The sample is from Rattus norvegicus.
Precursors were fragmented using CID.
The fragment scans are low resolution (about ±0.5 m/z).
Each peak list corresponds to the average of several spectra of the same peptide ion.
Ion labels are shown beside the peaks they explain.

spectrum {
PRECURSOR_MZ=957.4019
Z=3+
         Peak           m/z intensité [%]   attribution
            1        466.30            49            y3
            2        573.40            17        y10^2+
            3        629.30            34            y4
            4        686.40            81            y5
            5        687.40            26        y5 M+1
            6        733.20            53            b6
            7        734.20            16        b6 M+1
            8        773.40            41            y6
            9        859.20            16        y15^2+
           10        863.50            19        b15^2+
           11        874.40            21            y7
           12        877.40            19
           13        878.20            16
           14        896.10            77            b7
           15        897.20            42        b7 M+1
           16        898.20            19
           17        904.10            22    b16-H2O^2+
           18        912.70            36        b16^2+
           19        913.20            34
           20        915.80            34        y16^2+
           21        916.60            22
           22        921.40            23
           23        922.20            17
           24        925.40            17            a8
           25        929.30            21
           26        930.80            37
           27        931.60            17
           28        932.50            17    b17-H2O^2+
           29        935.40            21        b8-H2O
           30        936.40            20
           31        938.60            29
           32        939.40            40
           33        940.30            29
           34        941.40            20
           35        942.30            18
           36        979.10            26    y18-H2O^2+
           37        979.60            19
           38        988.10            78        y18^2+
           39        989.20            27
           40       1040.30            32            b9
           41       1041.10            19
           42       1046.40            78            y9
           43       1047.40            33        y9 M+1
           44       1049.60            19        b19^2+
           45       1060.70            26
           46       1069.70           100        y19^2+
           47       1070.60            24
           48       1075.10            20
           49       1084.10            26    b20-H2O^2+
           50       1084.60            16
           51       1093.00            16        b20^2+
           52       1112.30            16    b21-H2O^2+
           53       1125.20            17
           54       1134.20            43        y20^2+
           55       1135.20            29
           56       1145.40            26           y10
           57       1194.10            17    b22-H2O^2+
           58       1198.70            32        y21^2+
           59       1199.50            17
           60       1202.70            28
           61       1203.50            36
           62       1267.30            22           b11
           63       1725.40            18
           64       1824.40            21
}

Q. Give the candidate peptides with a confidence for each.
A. Q[Gln->pyro-Glu]AYEEEYGSNLEDDVVGDTSGYYQR
Est. probability: 0.99

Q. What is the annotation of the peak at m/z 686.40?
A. The peak at m/z 686.40 comes from y5, that is, the last 5 residues (GYYQR), charge 1+.

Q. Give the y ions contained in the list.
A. y3, y4, y5, y6, y7, y9, y10, y15, y16, y18, y19, y20 and y21.

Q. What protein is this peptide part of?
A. Annexin A5 (Anxa5, P14668), residues 125 to 149.

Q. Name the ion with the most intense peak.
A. Ion y19^2+ is the peak at m/z 1069.70: the last 19 residues (YGSNLEDDVVGDTSGYYQR), charge 2+.